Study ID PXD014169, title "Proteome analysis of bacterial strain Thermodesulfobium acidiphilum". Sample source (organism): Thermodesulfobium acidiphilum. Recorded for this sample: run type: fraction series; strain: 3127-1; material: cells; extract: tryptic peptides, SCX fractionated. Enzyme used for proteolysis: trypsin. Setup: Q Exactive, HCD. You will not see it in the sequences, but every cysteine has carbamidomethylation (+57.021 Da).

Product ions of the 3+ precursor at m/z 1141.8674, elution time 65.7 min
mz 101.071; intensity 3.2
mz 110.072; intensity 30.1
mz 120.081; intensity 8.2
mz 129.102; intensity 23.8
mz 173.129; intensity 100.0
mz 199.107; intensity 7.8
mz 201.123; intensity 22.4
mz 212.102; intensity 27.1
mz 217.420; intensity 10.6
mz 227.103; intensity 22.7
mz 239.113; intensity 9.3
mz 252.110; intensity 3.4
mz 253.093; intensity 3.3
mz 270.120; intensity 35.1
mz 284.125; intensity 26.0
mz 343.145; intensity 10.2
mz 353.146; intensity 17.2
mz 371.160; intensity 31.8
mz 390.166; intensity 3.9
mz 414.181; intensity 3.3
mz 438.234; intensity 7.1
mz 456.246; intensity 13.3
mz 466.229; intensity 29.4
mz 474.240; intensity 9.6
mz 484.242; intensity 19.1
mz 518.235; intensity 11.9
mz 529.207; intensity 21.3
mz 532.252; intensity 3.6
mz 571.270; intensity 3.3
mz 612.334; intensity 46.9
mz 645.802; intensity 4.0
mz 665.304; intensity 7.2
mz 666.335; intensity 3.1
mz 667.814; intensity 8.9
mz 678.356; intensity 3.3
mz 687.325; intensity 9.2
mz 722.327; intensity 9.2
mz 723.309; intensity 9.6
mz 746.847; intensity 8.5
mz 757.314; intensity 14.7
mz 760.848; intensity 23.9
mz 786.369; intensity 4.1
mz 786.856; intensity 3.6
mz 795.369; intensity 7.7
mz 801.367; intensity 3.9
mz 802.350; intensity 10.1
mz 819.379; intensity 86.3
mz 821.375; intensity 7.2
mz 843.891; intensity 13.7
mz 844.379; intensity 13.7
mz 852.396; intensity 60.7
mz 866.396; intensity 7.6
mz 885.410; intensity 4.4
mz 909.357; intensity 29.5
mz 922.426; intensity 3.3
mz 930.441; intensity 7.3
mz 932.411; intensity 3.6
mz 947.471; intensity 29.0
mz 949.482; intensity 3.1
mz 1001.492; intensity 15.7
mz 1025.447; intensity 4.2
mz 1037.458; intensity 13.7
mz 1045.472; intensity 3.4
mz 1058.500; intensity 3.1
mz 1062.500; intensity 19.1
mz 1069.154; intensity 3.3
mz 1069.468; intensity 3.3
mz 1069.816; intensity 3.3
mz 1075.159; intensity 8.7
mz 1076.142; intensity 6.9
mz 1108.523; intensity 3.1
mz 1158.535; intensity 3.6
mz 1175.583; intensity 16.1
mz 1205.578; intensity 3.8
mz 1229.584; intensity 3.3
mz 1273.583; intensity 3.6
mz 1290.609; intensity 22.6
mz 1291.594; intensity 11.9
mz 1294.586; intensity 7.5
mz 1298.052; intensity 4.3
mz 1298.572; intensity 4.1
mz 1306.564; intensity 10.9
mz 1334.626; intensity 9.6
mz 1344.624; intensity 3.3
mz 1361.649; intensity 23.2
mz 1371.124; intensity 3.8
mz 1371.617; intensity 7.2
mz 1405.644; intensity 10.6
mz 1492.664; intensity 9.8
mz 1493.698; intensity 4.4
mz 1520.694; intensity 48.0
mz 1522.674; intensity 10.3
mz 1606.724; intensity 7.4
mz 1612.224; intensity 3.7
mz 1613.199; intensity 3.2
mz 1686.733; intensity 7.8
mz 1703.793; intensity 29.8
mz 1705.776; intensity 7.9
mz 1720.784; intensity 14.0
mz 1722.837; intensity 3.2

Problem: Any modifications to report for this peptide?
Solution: No, nothing to report.

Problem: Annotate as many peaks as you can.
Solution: y2+ (270.120); y4+ (518.235); y5+ (665.304); y6+ (722.327); y7+ (819.379); y8+ (947.471); y8++ (474.240); y9+ (1062.500); y10+ (1175.583); y11+ (1290.609); y11++ (645.802); y12+ (1361.649); y13++ (746.847); y14+ (1606.724); y15+ (1703.793); y15++ (852.396); y23++ (1306.564); y29++ (1612.224); y29+++ (1075.159); b2+ (201.123); b5+ (484.242); b6+ (571.270); b16+ (1720.784); y2-H2O+ (252.110); y2-NH3+ (253.093); y7-H2O+ (801.367); y7-NH3+ (802.350); y8-NH3+ (930.441); y9-NH3+ (1045.472); y11-NH3+ (1273.583); y12-NH3+ (1344.624); y15-NH3++ (843.891); y23-NH3++ (1298.052); b5-H2O+ (466.229); b20-H2O++ (1058.500); b24-NH3++ (1294.586); b26-H2O++ (1371.124); b26-NH3++ (1371.617); a2+ (173.129); a5+ (456.246); int. PE-CO (199.107); int. PN (212.102); int. PE (227.103); int. TH (239.113); int. PEG (284.125); int. PNM (343.145); int. PYE (390.166); int. PNMA (414.181); int. PNMAD (529.207); int. PEGSIK (612.334); int. PGFFTH (687.325); imm. H (110.072); imm. F (120.081)

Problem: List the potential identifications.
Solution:
1. TVPEGSIKPYEGFEADPNMADLDKPGFFTHN - 0.99